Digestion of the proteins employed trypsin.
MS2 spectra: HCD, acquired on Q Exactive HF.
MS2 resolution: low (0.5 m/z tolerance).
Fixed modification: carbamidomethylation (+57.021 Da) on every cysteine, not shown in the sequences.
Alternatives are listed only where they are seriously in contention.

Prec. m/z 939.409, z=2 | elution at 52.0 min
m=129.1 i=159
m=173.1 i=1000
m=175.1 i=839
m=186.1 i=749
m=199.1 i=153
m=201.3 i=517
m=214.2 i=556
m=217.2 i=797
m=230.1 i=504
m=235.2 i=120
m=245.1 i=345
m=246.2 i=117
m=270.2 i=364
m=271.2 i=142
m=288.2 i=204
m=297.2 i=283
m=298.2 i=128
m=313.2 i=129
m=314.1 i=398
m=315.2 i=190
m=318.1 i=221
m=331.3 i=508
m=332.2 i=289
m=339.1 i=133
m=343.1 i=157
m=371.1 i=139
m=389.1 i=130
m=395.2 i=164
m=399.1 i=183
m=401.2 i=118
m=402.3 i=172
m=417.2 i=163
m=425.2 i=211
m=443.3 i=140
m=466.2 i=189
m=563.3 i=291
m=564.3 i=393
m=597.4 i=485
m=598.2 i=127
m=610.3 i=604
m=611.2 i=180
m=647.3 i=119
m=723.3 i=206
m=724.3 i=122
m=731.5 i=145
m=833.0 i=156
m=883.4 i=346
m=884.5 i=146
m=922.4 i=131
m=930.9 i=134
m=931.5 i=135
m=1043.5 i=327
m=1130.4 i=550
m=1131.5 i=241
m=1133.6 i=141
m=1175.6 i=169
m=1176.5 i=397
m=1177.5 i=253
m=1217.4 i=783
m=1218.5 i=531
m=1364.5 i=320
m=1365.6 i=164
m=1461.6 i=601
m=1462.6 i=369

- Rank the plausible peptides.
  SLSEPFSSCCIGSAGYR
Confidence: 0.99

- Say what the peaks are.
  173.1 [a(2)]; 175.1 [y(1)]; 201.3 [b(2)]; 270.2 [b(3)-H2O]; 288.2 [b(3)]; 389.1 [a(4)]; 395.2 [y(3)]; 399.1 [b(4)-H2O]; 417.2 [b(4)]; 466.2 [y(4)]; 610.3 [y(6)]; 611.2 [y(6) isotope]; 723.3 [y(7)]; 724.3 [y(7) isotope]; 731.5 [y(13)^2]; 883.4 [y(8)]; 884.5 [y(8) isotope]; 1043.5 [y(9)]; 1130.4 [y(10)]; 1131.5 [y(10) isotope]; 1217.4 [y(11)]; 1218.5 [y(11) isotope]; 1364.5 [y(12)]; 1365.6 [y(12) isotope]; 1461.6 [y(13)]; 1462.6 [y(13) isotope]